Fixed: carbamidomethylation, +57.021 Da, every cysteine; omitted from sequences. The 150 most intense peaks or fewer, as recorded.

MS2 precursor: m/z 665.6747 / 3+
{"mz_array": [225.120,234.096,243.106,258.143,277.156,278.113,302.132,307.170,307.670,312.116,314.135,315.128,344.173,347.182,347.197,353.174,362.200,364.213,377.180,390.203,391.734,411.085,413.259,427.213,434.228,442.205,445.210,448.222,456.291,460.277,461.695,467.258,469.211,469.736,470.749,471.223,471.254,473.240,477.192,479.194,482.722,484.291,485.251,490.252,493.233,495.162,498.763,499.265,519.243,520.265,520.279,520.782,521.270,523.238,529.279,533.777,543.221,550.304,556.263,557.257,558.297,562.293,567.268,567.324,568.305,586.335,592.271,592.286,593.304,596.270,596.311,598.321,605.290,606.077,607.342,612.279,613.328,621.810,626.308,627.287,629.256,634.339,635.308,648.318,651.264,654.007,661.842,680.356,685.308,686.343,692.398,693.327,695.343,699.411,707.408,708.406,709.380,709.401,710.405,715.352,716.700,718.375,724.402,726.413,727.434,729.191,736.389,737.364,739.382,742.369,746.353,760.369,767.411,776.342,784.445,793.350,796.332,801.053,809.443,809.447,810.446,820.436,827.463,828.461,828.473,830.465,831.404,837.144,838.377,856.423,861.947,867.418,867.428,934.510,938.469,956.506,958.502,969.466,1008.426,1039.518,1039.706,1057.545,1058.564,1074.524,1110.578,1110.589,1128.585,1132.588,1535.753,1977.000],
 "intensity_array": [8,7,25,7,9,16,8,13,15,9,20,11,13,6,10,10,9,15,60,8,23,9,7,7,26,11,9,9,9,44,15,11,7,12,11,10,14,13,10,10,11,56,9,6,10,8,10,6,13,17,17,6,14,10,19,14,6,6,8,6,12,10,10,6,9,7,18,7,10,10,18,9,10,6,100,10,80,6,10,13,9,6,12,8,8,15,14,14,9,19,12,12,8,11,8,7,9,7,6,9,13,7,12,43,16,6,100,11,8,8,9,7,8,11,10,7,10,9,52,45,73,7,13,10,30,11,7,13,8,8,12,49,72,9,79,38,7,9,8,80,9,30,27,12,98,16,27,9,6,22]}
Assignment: KNQLEITETAMEFLAEK, 99%
Explained intensity: 47% | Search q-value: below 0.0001 | Measured neutral mass: 1994.002 Da | Residues the ladder does not order: K1-L4, A15-K17
Peak identities:
y2-H2O: 258.14
b5++: 307.17
y3: 347.20
internal EFL: 390.20
a4: 456.29
y4: 460.28
b4-NH3: 467.26
y8++: 469.74
internal AMEF: 479.19
b4: 484.29
y9++: 520.27
b9-H2O++: 520.28
b9-H2O++ isotope: 520.78
b9++: 529.28
b5-NH3: 596.31
y5: 607.34
b5: 613.33
b11-NH3++: 621.81
y11-H2O++: 626.31
y11++: 635.31
b6-NH3: 709.38
y6-H2O: 718.38
b6: 726.41
y6: 736.39
b7-H2O: 809.45
b7-NH3: 810.45
b7: 827.46
b7 isotope: 828.46
y7: 867.43
y8: 938.47
b8: 956.51
y9: 1039.52
b9: 1057.55
b10-H2O: 1110.58
b10: 1128.59
b13: 1535.75

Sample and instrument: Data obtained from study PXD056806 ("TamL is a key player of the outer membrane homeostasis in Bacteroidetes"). Taxonomy: Flavobacterium johnsoniae. Sample details: medium: CYE medium. Protease: trypsin. The experiment used timsTOF Pro as its mass spectrometer.